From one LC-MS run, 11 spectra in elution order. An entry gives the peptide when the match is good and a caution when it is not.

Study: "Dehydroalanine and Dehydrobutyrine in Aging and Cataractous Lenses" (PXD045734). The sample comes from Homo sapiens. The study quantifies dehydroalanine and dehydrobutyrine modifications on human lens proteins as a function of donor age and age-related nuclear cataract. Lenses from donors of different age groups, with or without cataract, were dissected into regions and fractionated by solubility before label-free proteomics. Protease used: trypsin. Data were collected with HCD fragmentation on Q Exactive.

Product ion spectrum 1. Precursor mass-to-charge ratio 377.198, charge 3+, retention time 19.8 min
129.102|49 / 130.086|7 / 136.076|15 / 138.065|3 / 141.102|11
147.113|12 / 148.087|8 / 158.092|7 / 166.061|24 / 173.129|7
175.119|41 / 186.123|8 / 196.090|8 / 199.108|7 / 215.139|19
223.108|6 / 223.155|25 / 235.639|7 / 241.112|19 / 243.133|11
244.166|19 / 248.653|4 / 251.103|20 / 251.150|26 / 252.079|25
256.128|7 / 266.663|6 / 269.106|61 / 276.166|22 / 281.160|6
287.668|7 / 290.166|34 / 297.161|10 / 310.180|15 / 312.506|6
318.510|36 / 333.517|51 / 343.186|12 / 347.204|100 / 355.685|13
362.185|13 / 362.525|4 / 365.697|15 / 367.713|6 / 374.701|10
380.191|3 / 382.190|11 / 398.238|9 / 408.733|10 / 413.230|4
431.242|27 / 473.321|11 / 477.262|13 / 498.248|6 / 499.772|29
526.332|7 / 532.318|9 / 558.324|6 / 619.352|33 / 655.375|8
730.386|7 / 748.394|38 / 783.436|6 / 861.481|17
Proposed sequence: MHLESK(+57.02)ATR (probable, 90%)
PTMs: carbamidomethylation on K6
Chemical formula: C46H80N16O15S
Calculated monoisotopic mass: 1128.5710 Da
Interpreted peaks: 175.12 -> y1 | 276.17 -> y2 | 347.20 -> y3 | 532.32 -> y4 | 266.66 -> y4²⁺ | 619.35 -> y5 | 310.18 -> y5²⁺ | 748.39 -> y6 | 374.70 -> y6²⁺ | 861.48 -> y7 | 431.24 -> y7²⁺ | 499.77 -> y8²⁺ | 333.52 -> y8³⁺ | 269.11 -> b2 | 382.19 -> b3 | 158.09 -> y1-NH3 | 730.39 -> y6-H2O | 365.70 -> y6-H2O²⁺ | 241.11 -> a2 | 215.14 -> int LE-CO | 223.16 -> int HL-CO | 243.13 -> int LE | 251.15 -> int HL | 362.19 -> int HLE-H2O | 380.19 -> int HLE

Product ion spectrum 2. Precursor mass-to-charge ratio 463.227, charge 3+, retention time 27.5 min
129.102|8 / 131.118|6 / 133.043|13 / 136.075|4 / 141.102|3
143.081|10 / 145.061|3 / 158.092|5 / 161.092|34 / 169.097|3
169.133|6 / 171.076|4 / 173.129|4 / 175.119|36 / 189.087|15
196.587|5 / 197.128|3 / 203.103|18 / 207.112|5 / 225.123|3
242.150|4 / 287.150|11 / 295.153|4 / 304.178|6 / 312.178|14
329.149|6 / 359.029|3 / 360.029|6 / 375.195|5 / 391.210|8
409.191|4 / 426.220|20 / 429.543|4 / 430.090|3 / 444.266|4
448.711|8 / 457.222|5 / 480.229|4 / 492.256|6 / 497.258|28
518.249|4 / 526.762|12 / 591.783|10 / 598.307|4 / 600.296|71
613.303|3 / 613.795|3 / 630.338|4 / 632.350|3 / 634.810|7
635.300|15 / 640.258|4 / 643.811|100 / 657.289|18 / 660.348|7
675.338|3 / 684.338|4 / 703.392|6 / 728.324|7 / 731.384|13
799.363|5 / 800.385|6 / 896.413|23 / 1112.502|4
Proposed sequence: TSFRPAAC(+57.02)ANHR (secure, 99%)
PTMs: carbamidomethylation on C8
Chemical formula: C57H90N22O17S
Calculated monoisotopic mass: 1386.6575 Da
Cleavage: one end was not made by the enzyme
Interpreted peaks: 175.12 -> y1 | 312.18 -> y2 | 426.22 -> y3 | 497.26 -> y4 | 657.29 -> y5 | 329.15 -> y5²⁺ | 728.32 -> y6 | 799.36 -> y7 | 896.41 -> y8 | 448.71 -> y8²⁺ | 526.76 -> y9²⁺ | 600.30 -> y10²⁺ | 643.81 -> y11²⁺ | 429.54 -> y11³⁺ | 189.09 -> b2 | 492.26 -> b4 | 660.35 -> b6 | 731.38 -> b7 | 158.09 -> y1-NH3 | 409.19 -> y3-NH3 | 480.23 -> y4-NH3 | 640.26 -> y5-NH3 | 518.25 -> y9-NH3²⁺ | 591.78 -> y10-NH3²⁺ | 634.81 -> y11-H2O²⁺ | 635.30 -> y11-NH3²⁺ | 171.08 -> b2-H2O | 161.09 -> a2 | 632.35 -> a6 | 703.39 -> a7 | 457.22 -> parent-H2O³⁺ | 141.10 -> int PA-CO | 143.08 -> int AA | 169.10 -> int PA | 304.18 -> int FR | 391.21 -> int SFR | 133.04 -> imm C(cam)

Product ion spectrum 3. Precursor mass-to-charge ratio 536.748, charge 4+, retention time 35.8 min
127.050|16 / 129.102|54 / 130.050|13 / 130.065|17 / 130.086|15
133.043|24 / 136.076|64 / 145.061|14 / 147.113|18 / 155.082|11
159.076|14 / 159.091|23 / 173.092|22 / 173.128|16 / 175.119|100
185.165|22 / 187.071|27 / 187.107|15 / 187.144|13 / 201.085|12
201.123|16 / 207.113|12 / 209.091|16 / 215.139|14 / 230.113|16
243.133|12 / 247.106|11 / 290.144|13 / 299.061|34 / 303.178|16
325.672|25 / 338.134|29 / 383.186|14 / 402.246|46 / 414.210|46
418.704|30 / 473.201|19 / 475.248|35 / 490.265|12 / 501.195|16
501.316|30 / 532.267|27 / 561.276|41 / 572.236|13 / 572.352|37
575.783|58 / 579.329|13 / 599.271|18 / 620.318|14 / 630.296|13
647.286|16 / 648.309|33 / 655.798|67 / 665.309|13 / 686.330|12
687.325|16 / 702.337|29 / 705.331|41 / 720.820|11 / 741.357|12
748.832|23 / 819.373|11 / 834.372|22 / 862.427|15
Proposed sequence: (+57.02)-RAEFSGEC(+57.02)SNLADRGFDR (favoured, 70%)
Interpreted peaks: 175.12 -> y1 | 290.14 -> y2 | 325.67 -> y5²⁺ | 383.19 -> y6²⁺ | 418.70 -> y7²⁺ | 475.25 -> y8²⁺ | 532.27 -> y9²⁺ | 575.78 -> y10²⁺ | 655.80 -> y11²⁺ | 748.83 -> y13²⁺ | 414.21 -> b3 | 561.28 -> b4 | 648.31 -> b5 | 705.33 -> b6 | 834.37 -> b7 | 819.37 -> y7-NH3 | 647.29 -> y11-NH3²⁺ | 630.30 -> b5-H2O | 687.33 -> b6-H2O | 620.32 -> a5 | 127.05 -> int SG-H2O | 145.06 -> int SG | 159.08 -> int GE-CO | 173.09 -> int AE-CO | 187.07 -> int GE | 201.09 -> int AE | 133.04 -> imm C(cam)

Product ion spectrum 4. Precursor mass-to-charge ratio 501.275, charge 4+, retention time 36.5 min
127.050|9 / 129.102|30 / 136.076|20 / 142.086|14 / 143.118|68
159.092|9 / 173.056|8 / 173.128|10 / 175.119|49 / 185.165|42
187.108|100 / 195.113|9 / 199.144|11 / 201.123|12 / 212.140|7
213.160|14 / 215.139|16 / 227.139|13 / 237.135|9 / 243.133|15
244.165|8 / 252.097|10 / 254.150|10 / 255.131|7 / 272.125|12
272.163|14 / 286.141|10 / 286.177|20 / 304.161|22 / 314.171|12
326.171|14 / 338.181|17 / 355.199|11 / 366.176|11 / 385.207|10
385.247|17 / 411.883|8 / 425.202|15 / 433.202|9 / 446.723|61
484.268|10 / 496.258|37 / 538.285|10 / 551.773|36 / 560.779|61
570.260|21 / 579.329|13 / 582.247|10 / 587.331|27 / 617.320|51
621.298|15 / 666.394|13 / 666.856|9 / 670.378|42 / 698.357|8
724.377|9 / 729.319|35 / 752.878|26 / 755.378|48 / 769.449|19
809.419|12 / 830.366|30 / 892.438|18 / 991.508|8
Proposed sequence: VK(+58.01)VLGDVIEVHGKHEER (favoured, 75%)
Interpreted peaks: 175.12 -> y1 | 304.16 -> y2 | 433.20 -> y3 | 570.26 -> y4 | 698.36 -> y5 | 755.38 -> y6 | 892.44 -> y7 | 446.72 -> y7²⁺ | 991.51 -> y8 | 496.26 -> y8²⁺ | 560.78 -> y9²⁺ | 617.32 -> y10²⁺ | 411.88 -> y10³⁺ | 666.86 -> y11²⁺ | 752.88 -> y13²⁺ | 809.42 -> y14²⁺ | 286.18 -> b2 | 385.25 -> b3 | 670.38 -> b6 | 769.45 -> b7 | 551.77 -> y9-H2O²⁺ | 173.06 -> int GD | 185.17 -> int VL-CO | 213.16 -> int VL | 215.14 -> int IE-CO | 237.14 -> int VH | 243.13 -> int IE | 272.13 -> int GDV | 286.14 -> int LGD | 366.18 -> int EVH | 385.21 -> int VLGD

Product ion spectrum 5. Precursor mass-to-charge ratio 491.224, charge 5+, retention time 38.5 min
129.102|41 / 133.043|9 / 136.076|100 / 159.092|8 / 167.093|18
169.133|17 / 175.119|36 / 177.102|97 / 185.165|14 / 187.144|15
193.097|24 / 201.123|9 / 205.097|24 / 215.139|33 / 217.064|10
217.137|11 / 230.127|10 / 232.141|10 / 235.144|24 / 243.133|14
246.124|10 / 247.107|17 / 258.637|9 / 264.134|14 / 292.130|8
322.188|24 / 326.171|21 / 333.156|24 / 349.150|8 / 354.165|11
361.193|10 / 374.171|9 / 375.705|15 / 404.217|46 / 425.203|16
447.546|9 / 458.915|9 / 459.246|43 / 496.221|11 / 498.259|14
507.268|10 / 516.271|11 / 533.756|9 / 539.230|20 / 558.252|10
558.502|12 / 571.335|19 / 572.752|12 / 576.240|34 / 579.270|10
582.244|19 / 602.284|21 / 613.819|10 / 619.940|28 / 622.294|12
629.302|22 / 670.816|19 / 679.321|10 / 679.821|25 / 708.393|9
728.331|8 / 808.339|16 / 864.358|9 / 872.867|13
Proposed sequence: GFQYVLEC(+57.02)DHHSGDYK(+57.02)HFR (outside chance, 35%) or GFQYVLEC(+57.02)DHHSGDYKH(+57.02)FR (outside chance, 20%) or GFQYVLEC(+57.02)DHHSGD(+57.02)YKHFR (outside chance, 10%)
Too few site-determining ions to place the modification firmly.
Interpreted peaks (best match): 175.12 -> y1 | 322.19 -> y2 | 459.25 -> y3 | 230.13 -> y3²⁺ | 404.22 -> y5²⁺ | 533.76 -> y8²⁺ | 602.28 -> y9²⁺ | 670.82 -> y10²⁺ | 447.55 -> y10³⁺ | 728.33 -> y11²⁺ | 808.34 -> y12²⁺ | 539.23 -> y12³⁺ | 872.87 -> y13²⁺ | 582.24 -> y13³⁺ | 619.94 -> y14³⁺ | 205.10 -> b2 | 333.16 -> b3 | 496.22 -> b4 | 864.36 -> y13-NH3²⁺ | 177.10 -> a2 | 215.14 -> int LE-CO | 243.13 -> int LE | 264.13 -> int QY-CO | 292.13 -> int QY | 133.04 -> imm C(cam) | 136.08 -> imm Y

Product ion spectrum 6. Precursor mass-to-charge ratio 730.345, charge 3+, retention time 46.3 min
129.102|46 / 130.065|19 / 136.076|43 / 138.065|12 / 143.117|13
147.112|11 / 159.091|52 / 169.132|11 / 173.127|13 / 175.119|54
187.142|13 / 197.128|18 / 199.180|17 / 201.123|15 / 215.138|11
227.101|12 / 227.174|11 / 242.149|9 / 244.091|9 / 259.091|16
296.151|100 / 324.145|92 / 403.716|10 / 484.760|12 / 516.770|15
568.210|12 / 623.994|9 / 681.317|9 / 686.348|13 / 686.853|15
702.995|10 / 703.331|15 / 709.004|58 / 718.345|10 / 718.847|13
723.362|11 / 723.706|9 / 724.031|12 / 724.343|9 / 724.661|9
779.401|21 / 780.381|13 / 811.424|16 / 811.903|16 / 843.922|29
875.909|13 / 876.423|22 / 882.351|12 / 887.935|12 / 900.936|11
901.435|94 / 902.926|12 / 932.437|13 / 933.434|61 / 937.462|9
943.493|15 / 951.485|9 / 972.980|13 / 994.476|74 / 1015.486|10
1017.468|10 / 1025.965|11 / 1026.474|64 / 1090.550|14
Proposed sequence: HWN(+0.98)EWGAFQPQ(+0.98)M(+15.99)QSLRR (outside chance, 35%) or HWNEWGAFQ(+0.98)PQ(+0.98)M(+15.99)QSLRR (outside chance, 20%) or HWN(+0.98)EWGAFQPQM(+15.99)Q(+0.98)SLRR (outside chance, 15%) or HWNEWGAFQ(+0.98)PQM(+15.99)Q(+0.98)SLRR (outside chance, 5%)
Too few site-determining ions to place the modification firmly.
Interpreted peaks (best match): 175.12 -> y1 | 403.72 -> y6²⁺ | 516.77 -> y8²⁺ | 718.35 -> y12²⁺ | 875.91 -> y14²⁺ | 933.43 -> y15²⁺ | 1026.47 -> y16²⁺ | 324.15 -> b2 | 568.21 -> b4 | 882.35 -> b7 | 1015.49 -> y8-NH3 | 843.92 -> y14-CH4SO²⁺ | 901.44 -> y15-CH4SO²⁺ | 994.48 -> y16-CH4SO²⁺ | 1017.47 -> y16-H2O²⁺ | 296.15 -> a2 | 709.00 -> parent-CH4SO³⁺ | 724.34 -> parent-H2O³⁺ | 724.66 -> parent-NH3³⁺ | 159.09 -> imm W | 718.85 -> y12²⁺ isotope

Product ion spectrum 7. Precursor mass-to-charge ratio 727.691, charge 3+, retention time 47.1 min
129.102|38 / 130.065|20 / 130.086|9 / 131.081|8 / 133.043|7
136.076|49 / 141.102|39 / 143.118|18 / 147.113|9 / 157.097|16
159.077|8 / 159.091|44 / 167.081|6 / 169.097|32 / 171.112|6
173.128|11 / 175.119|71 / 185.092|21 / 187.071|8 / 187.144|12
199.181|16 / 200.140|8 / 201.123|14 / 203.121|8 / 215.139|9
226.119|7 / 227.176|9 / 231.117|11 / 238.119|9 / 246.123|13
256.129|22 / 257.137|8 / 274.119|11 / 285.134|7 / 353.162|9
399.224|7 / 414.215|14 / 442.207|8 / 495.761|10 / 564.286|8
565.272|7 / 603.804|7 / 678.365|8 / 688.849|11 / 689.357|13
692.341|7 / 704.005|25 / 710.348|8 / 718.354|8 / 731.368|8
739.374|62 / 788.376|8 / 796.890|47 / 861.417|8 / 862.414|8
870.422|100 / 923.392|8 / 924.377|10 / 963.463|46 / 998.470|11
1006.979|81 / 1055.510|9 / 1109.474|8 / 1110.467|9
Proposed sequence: APSWFDTGLSEMRLEK(+43.01)DR (probable, 85%)
PTMs: carbamylation on K16
Chemical formula: C94H145N27O31S
Calculated monoisotopic mass: 2180.0321 Da
Interpreted peaks: 175.12 -> y1 | 495.76 -> y7²⁺ | 603.80 -> y9²⁺ | 688.85 -> y11²⁺ | 739.37 -> y12²⁺ | 796.89 -> y13²⁺ | 870.42 -> y14²⁺ | 963.46 -> y15²⁺ | 1006.98 -> y16²⁺ | 1055.51 -> y17²⁺ | 704.01 -> y17³⁺ | 169.10 -> b2 | 256.13 -> b3 | 442.21 -> b4 | 788.38 -> y13-NH3²⁺ | 861.42 -> y14-H2O²⁺ | 998.47 -> y16-NH3²⁺ | 238.12 -> b3-H2O | 141.10 -> a2 | 414.22 -> a4 | 131.08 -> int TG-CO | 143.12 -> int GL-CO | 157.10 -> int PS-CO | 159.08 -> int TG | 167.08 -> int PS-H2O | 171.11 -> int GL | 173.13 -> int LS-CO | 185.09 -> int PS | 201.12 -> int LS | 246.12 -> int SW-CO | 274.12 -> int SW | 159.09 -> imm W | 689.36 -> y11²⁺ isotope

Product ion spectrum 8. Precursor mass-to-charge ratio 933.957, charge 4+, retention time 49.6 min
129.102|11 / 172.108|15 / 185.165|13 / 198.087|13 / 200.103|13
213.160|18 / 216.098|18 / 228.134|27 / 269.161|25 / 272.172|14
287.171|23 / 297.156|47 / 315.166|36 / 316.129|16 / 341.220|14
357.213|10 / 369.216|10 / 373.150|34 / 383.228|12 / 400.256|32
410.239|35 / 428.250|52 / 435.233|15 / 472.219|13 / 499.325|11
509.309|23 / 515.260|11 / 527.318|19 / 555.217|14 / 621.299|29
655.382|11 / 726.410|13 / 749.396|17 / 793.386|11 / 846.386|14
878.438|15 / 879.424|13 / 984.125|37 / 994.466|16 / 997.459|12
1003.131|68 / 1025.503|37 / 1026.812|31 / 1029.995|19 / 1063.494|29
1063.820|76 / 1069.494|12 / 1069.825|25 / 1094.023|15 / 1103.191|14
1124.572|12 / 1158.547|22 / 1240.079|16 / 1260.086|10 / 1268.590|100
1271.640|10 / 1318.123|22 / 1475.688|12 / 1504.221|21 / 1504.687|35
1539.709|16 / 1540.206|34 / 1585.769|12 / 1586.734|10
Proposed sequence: AGSVLVQAGPW(+31.99)VGYEQANC(+57.02)KGEQFVFEKGEYPR (probable, 85%)
PTMs: dioxidation on W11 and carbamidomethylation on C19
Chemical formula: C167H246N44O52S
Calculated monoisotopic mass: 3731.7678 Da
Interpreted peaks: 272.17 -> y2 | 435.23 -> y3 | 621.30 -> y5 | 749.40 -> y6 | 878.44 -> y7 | 1025.50 -> y8 | 1124.57 -> y9 | 1271.64 -> y10 | 1585.77 -> y13 | 793.39 -> y13²⁺ | 994.47 -> y16²⁺ | 1030.00 -> y17²⁺ | 1094.02 -> y18²⁺ | 1158.55 -> y19²⁺ | 1240.08 -> y20²⁺ | 1268.59 -> y21²⁺ | 1318.12 -> y22²⁺ | 1475.69 -> y24²⁺ | 984.13 -> y24³⁺ | 1003.13 -> y25³⁺ | 1539.71 -> y26²⁺ | 1026.81 -> y26³⁺ | 1069.49 -> y27³⁺ | 216.10 -> b3 | 315.17 -> b4 | 428.25 -> b5 | 527.32 -> b6 | 655.38 -> b7 | 726.41 -> b8 | 1260.09 -> y21-NH3²⁺ | 198.09 -> b3-H2O | 297.16 -> b4-H2O | 410.24 -> b5-H2O | 509.31 -> b6-H2O | 287.17 -> a4 | 400.26 -> a5 | 499.33 -> a6 | 172.11 -> int QA-CO | 185.17 -> int VL-CO | 200.10 -> int QA | 213.16 -> int VL | 228.13 -> int VQ | 316.13 -> int PW(+31.99) | 341.22 -> int LVQ | 357.21 -> int GSVL | 373.15 -> int GPW(+31.99) | 472.22 -> int GPW(+31.99)V | 1069.83 -> y27³⁺ isotope | 1540.21 -> y26²⁺ isotope

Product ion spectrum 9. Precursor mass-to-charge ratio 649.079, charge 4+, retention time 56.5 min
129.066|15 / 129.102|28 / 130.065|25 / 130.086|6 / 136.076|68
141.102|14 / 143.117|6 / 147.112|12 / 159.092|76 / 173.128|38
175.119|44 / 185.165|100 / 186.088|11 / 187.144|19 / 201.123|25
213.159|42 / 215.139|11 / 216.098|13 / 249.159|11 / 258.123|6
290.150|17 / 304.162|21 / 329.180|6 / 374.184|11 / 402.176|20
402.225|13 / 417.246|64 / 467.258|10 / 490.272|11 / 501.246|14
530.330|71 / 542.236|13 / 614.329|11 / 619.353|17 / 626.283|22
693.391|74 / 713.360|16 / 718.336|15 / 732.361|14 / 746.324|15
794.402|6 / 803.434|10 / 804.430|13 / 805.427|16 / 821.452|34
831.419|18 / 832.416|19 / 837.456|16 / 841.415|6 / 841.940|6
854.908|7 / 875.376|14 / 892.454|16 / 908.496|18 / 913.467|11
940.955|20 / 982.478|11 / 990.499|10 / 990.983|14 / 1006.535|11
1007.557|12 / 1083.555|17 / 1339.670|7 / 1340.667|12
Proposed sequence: VLSGAWVGFEHAGFQ(+0.98)GQQYILER (probable, 95%)
PTMs: deamidation on Q15
Chemical formula: C120H173N31O34
Calculated monoisotopic mass: 2592.2761 Da
Interpreted peaks: 175.12 -> y1 | 304.16 -> y2 | 417.25 -> y3 | 530.33 -> y4 | 693.39 -> y5 | 821.45 -> y6 | 1006.54 -> y8 | 1339.67 -> y11 | 940.96 -> y16²⁺ | 990.50 -> y17²⁺ | 213.16 -> b2 | 614.33 -> b6 | 803.43 -> y6-H2O | 804.43 -> y6-NH3 | 402.23 -> y6-H2O²⁺ | 185.17 -> a2 | 129.07 -> int GA | 173.13 -> int LS-CO | 186.09 -> int GQ | 201.12 -> int LS | 216.10 -> int SGA | 258.12 -> int AW | 329.18 -> int LSGA | 402.18 -> int SGAW | 136.08 -> imm Y | 159.09 -> imm W

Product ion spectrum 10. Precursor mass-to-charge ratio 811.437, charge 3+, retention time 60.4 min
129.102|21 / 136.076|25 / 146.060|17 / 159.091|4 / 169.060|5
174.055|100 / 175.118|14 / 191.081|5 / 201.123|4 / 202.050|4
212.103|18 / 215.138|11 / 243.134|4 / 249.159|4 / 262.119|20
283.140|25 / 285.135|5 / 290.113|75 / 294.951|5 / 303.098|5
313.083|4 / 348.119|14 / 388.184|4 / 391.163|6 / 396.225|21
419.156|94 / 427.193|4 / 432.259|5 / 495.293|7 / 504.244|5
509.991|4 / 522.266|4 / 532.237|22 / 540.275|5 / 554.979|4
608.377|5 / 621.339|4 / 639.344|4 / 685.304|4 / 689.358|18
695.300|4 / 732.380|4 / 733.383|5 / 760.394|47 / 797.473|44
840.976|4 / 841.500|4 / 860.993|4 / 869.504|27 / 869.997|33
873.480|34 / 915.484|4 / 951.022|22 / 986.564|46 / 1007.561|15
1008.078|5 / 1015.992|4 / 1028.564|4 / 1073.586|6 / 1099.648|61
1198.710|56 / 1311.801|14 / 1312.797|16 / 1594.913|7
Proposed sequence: AW(+31.99)ELYGSPNALVLLIAQEKER (probable, 90%)
PTMs: dioxidation on W2
Chemical formula: C110H174N28O34
Calculated monoisotopic mass: 2431.2747 Da
Interpreted peaks: 175.12 -> y1 | 432.26 -> y3 | 689.36 -> y5 | 760.39 -> y6 | 873.48 -> y7 | 986.56 -> y8 | 1099.65 -> y9 | 1198.71 -> y10 | 1311.80 -> y11 | 797.47 -> y14²⁺ | 840.98 -> y15²⁺ | 869.50 -> y16²⁺ | 951.02 -> y17²⁺ | 1007.56 -> y18²⁺ | 290.11 -> b2 | 419.16 -> b3 | 532.24 -> b4 | 695.30 -> b5 | 860.99 -> y16-NH3²⁺ | 262.12 -> a2 | 391.16 -> a3 | 504.24 -> a4 | 212.10 -> int PN | 215.14 -> int EL-CO | 243.13 -> int EL | 283.14 -> int PNA | 348.12 -> int W(+31.99)E | 396.23 -> int PNAL | 495.29 -> int PNALV | 608.38 -> int PNALVL | 136.08 -> imm Y | 159.09 -> imm W | 1312.80 -> y11 isotope

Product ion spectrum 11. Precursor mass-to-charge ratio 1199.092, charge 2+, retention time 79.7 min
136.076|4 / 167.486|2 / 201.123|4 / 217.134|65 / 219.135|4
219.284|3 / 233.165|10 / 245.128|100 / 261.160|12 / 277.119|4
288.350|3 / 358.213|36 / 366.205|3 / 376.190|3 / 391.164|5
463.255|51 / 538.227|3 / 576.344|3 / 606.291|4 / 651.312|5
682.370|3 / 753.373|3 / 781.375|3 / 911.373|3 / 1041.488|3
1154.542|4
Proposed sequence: LFDQFFGEGLFEYDLLPFLS (probable, 90%)
PTMs: none
Chemical formula: C119H161N21O32
Calculated monoisotopic mass: 2396.1617 Da
Cleavage: one end was not made by the enzyme
Interpreted peaks: 219.14 -> y2 | 366.21 -> y3 | 463.26 -> y4 | 576.34 -> y5 | 261.16 -> b2 | 376.19 -> b3 | 651.31 -> b5 | 1041.49 -> b9 | 1154.54 -> b10 | 201.12 -> y2-H2O | 781.38 -> b6-NH3 | 233.17 -> a2 | 358.21 -> int LPF | 391.16 -> int FDQ | 136.08 -> imm Y